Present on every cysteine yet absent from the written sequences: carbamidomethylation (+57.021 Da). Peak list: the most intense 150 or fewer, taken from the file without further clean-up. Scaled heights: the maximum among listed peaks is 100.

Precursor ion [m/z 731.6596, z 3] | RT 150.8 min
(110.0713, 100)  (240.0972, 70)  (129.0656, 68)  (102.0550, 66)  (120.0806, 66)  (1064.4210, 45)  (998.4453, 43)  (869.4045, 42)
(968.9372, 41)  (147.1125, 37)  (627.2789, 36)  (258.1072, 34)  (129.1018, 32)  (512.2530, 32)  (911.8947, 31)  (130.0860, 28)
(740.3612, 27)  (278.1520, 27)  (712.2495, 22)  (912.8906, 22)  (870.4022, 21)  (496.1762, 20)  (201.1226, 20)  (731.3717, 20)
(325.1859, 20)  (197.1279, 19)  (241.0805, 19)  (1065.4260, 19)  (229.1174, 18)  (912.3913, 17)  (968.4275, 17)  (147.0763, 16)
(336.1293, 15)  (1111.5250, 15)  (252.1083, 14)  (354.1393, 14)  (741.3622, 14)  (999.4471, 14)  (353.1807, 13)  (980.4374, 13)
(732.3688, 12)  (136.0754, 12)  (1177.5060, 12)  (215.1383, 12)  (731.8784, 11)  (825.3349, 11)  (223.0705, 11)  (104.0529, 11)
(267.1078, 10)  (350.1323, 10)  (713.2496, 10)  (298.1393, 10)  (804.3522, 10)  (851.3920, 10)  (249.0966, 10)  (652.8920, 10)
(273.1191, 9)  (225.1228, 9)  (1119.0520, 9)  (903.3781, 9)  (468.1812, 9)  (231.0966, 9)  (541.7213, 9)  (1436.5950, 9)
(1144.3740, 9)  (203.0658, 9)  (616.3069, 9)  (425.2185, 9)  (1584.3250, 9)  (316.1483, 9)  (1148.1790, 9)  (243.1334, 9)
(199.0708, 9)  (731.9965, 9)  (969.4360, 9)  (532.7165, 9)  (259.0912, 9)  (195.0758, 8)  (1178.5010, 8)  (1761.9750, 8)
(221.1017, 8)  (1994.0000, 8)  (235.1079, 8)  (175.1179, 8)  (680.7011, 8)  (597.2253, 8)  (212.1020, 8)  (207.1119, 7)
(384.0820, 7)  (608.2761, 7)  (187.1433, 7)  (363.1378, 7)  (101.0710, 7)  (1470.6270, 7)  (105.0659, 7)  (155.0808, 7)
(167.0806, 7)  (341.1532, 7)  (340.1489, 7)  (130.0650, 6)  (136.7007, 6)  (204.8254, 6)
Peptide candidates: {"EQISEHNEDLEELDSFMK": "99%"}
Modifications: none | Calculated monoisotopic mass: 2191.9579 Da | Precursor error: -0.4 ppm | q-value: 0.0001 | Source protein: Mitochondrial proton/calcium exchanger protein (bma-letm-1, A0A0H5S117) | Protein's organism: Brugia malayi | Residues whose order the peaks leave open: E1-Q2, S4-D9
Marked peaks: 110.07 -> H immonium, 240.10 -> b2-H2O, 102.06 -> a1, 120.08 -> F immonium, 1064.42 -> b9-H2O, 998.45 -> y8, 869.40 -> y7, 147.11 -> y1, 627.28 -> y5, 258.11 -> b2, 129.10 -> y1-H2O, 512.25 -> y4, 911.89 -> y15 2+, 130.09 -> y1-NH3, 740.36 -> y6, 278.15 -> y2, 912.89 -> y15 2+ iso2, 870.40 -> y7 iso1, 496.18 -> int HNED, 201.12 -> int IS, 241.08 -> b2-NH3, 1065.43 -> b9-H2O iso1, 229.12 -> int DL, 912.39 -> y15 2+ iso1, 968.43 -> y16 2+, 336.13 -> int SEH-H2O, 1111.53 -> y9, 252.11 -> int HN, 354.14 -> int SEH, 741.36 -> y6 iso1, 999.45 -> y8 iso1, 353.18 -> b3-H2O, 980.44 -> y8-H2O, 1177.51 -> b10-H2O, 215.14 -> int LE-CO, 104.05 -> M immonium, 267.11 -> int EH, 350.13 -> int DSF, 298.14 -> int LDS-H2O, 851.39 -> y7-H2O, 249.10 -> int EH-H2O, 225.12 -> int LE-H2O, 903.38 -> y15-NH3 2+, 468.18 -> int SEHN, 231.10 -> int EE-CO, 541.72 -> b9 2+, 203.07 -> int DS, 425.22 -> y3, 316.15 -> int LDS, 243.13 -> int LE, 532.72 -> b9-H2O 2+, 259.09 -> int EE, 1178.50 -> b10-H2O iso1, 235.11 -> int SF, 207.11 -> int SF-CO, 101.07 -> Q immonium

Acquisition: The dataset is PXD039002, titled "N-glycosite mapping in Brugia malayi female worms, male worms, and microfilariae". The specimen is from Brugia malayi. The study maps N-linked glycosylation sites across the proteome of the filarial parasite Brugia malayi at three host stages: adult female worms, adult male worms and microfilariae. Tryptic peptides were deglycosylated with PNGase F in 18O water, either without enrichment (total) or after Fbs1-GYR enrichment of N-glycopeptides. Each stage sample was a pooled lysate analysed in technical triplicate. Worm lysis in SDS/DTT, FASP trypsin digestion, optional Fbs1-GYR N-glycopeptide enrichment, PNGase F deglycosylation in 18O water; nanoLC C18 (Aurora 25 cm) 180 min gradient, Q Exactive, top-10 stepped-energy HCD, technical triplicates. Sample details: material: whole worms; time: adult male; treatment: PNGase F deglycosylation in 18O water; extract: total tryptic peptides (no enrichment). Proteolytic enzyme: trypsin. Instrument used: Q Exactive.